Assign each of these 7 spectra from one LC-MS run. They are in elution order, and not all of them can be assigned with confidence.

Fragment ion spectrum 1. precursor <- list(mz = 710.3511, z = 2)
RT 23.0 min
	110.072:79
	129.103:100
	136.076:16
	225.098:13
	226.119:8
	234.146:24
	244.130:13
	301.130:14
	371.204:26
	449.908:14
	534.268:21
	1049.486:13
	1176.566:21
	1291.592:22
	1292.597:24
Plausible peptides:
  KDGGGASLAEYHSK (90%)
Modified residues: none; Elemental formula: C60H94N18O22; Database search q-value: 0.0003; Source protein: Apolipoprotein A-I (APOA1, A0A9L0RR06); Organism: Equus caballus
Fragment ions:
234.146 → y2
371.204 → y3
534.268 → y4
1176.566 → y12
1291.592 → y13
244.130 → b2
1049.486 → b11
129.103 → y1-H2O
226.119 → b2-H2O
225.098 → internal HS
301.130 → internal YH
110.072 → imm. H
136.076 → imm. Y
1292.597 → y13 isotope

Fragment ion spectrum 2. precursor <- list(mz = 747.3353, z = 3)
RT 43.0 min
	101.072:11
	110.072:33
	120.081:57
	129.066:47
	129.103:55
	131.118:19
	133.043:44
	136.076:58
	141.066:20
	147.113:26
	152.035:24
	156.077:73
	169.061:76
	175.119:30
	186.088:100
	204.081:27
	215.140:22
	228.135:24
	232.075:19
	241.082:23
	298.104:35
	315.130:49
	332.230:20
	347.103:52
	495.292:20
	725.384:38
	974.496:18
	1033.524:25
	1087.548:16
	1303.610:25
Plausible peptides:
  GQELC[Carbamidomethyl]ADYSENTFTEYK[Carbamidomethyl]K (40%)
  something unlisted (60%)
Fragment ions:
147.113 → y1
332.230 → y2
495.292 → y3
725.384 → y5
1087.548 → y8
1303.610 → y10
186.088 → b2
315.130 → b3
129.103 → y1-H2O
169.061 → b2-NH3
298.104 → b3-NH3
204.081 → internal C[Carbamidomethyl]A-CO
232.075 → internal C[Carbamidomethyl]A
347.103 → internal C[Carbamidomethyl]AD
101.072 → imm. Q
120.081 → imm. F
133.043 → imm. C(cam)
136.076 → imm. Y

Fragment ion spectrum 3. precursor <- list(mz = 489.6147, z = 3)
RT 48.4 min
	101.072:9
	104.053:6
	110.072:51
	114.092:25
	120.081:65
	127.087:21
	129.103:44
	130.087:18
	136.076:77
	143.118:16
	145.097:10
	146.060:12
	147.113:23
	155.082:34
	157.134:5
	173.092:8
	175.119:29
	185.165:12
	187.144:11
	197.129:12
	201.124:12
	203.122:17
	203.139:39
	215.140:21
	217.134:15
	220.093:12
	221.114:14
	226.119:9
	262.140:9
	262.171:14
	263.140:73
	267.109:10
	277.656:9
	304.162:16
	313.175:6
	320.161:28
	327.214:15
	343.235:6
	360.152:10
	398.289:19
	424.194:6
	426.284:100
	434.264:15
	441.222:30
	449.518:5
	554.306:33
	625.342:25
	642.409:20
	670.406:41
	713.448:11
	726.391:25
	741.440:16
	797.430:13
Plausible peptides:
  [Carbamidomethyl]-RLVPFATALHER (70%)
  something unlisted (30%)
Fragment ions:
175.119 → y1
304.162 → y2
441.222 → y3
221.114 → y3++
554.306 → y4
277.656 → y4++
625.342 → y5
313.175 → y5++
726.391 → y6
797.430 → y7
327.214 → b2
426.284 → b3
262.171 → b4++
670.406 → b5
741.440 → b6
424.194 → y3-NH3
398.289 → a3
642.409 → a5
713.448 → a6
145.097 → internal AT-CO
155.082 → internal AT-H2O
173.092 → internal AT
197.129 → internal VP
267.109 → internal HE
320.161 → internal FAT
110.072 → imm. H
120.081 → imm. F

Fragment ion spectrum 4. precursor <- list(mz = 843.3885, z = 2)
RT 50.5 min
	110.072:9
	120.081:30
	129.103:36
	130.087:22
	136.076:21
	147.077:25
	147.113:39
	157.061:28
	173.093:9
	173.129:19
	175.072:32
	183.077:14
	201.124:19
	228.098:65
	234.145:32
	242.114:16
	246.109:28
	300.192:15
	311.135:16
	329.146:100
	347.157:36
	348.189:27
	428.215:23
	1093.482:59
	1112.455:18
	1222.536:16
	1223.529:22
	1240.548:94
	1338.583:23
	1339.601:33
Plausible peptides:
  SSATVFGLYSSTDNSK with a sodium ion in place of a proton (+21.982 Da); the site is not settled (90%)
Source protein: Thrombospondin-4 (THBS4, F7E0P3); Organism: Equus caballus
Fragment ions:
147.113 → y1
234.145 → y2
348.189 → y3
1093.482 → y10
1240.548 → y11
175.072 → b2
246.109 → b3
347.157 → b4
1338.583 → b13
129.103 → y1-H2O
130.087 → y1-NH3
1222.536 → y11-H2O
1223.529 → y11-NH3
157.061 → b2-H2O
228.098 → b3-H2O
329.146 → b4-H2O
428.215 → b5-H2O
147.077 → a2
173.093 → internal AT
173.129 → internal TV-CO
201.124 → internal TV
120.081 → imm. F
136.076 → imm. Y

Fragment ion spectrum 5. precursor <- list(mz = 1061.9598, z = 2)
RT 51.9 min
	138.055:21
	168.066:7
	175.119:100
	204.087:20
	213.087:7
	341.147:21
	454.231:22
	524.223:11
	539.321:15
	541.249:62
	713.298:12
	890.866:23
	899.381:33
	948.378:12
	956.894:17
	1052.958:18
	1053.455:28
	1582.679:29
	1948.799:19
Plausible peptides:
  LPDQLPMTEFSEGDNHDR with a sodium ion in place of a proton (+21.982 Da) (unlocalised) (40%)
  something unlisted (60%)
Fragment ions:
175.119 → y1
541.249 → y4
713.298 → y6
899.381 → y15++
956.894 → y16++
454.231 → b4
1582.679 → b14
1948.799 → b17
524.223 → y4-NH3
890.866 → y15-NH3++
948.378 → y16-NH3++
1052.958 → p-H2O++
1053.455 → p-NH3++
213.087 → internal PD
341.147 → internal PDQ

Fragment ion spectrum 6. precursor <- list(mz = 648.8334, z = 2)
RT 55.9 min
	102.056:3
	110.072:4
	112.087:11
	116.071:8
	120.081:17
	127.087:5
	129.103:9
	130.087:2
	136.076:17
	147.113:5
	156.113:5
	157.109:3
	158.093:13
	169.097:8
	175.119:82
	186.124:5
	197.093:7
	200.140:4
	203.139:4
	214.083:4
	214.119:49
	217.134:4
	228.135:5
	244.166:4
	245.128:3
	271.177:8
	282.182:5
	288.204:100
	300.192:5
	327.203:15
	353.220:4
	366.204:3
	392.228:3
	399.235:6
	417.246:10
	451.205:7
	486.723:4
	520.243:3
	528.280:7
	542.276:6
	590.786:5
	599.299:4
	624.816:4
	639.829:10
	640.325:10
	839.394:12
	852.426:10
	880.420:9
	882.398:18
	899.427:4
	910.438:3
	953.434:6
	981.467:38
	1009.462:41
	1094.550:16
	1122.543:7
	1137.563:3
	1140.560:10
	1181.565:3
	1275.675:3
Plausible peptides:
  VNLAPFSEELR with a sodium ion in place of a proton (+21.982 Da) (unlocalised) (90%)
Source protein: Apolipoprotein A-I (APOA1, A0A9L0RR06); Organism: Equus caballus
Fragment ions:
175.119 → y1
288.204 → y2
417.246 → y3
899.427 → y7
542.276 → y9++
599.299 → y10++
214.119 → b2
327.203 → b3
880.420 → b8
1009.462 → b9
1122.543 → b10
157.109 → y1-H2O
158.093 → y1-NH3
271.177 → y2-NH3
399.235 → y3-H2O
882.398 → y7-NH3
953.434 → y8-NH3
590.786 → y10-NH3++
197.093 → b2-NH3
186.124 → a2
852.426 → a8
981.467 → a9
1094.550 → a10
639.829 → p-H2O++
640.325 → p-NH3++
169.097 → internal AP
200.140 → internal NL-CO
217.134 → internal PF-CO
228.135 → internal NL
245.128 → internal PF
282.182 → internal LAP
102.056 → imm. E
112.087 → imm. R-NH3
120.081 → imm. F

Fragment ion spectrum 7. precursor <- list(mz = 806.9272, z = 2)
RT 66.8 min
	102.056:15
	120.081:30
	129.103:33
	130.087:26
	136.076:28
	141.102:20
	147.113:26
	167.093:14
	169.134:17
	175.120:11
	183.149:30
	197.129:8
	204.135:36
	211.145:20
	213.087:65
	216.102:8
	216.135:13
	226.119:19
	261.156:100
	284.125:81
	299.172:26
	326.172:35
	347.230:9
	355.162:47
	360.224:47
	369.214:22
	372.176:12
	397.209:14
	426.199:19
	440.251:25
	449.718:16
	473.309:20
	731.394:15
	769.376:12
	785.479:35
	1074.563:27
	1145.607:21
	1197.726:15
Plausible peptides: none found

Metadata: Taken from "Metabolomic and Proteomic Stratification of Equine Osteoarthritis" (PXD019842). The sample derives from Equus caballus. Sample conditions: material: synovial fluid; extract: ProteoMiner depleted. Enzyme used for proteolysis: trypsin. Mass spectrometer: Q Exactive.